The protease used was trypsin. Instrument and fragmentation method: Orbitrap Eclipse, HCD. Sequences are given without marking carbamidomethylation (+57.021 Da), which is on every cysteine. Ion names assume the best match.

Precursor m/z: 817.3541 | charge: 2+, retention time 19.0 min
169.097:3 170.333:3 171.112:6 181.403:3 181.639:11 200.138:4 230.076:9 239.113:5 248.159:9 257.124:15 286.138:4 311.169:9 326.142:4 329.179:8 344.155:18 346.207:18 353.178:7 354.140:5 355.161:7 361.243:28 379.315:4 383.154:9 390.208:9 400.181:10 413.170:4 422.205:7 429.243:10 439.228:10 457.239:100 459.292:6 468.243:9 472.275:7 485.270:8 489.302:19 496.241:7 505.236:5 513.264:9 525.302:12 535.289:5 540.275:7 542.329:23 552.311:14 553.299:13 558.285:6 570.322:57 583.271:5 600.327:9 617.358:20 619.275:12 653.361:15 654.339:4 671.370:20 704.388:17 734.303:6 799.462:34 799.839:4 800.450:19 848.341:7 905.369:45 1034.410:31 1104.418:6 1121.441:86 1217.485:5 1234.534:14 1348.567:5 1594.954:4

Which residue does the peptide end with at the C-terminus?
Arginine [R].

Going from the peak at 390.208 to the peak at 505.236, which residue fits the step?
The residue mass of aspartate (D) is 115.027, which matches the gap of 115.028.

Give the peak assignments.
1121.441 [y10] | 905.369 [y8] | 1034.410 [y9] | 1234.534 [y11] | 619.275 [y5] | 400.181 [b4] | 513.264 [b5] | 383.154 [b4-NH3] | 390.208 [y3] | 485.270 [a5] | 848.341 [y7] | 496.241 [b5-NH3] | 1104.418 [y10-NH3] | 171.112 [b2] | 734.303 [y6] | 583.271 [b6-NH3] | 505.236 [y4] | 1348.567 [y12] | 286.138 [b3]

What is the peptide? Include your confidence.
GLDNLSEGNDNDNTR
Match confidence: 99%

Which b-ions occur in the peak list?
b2, b3, b4 and b5.

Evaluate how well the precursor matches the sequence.
We calculate m/z 817.3561, so the error is -2.4 ppm.

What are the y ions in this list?
y3, y4, y5, y6, y7, y8, y9, y10, y11 and y12.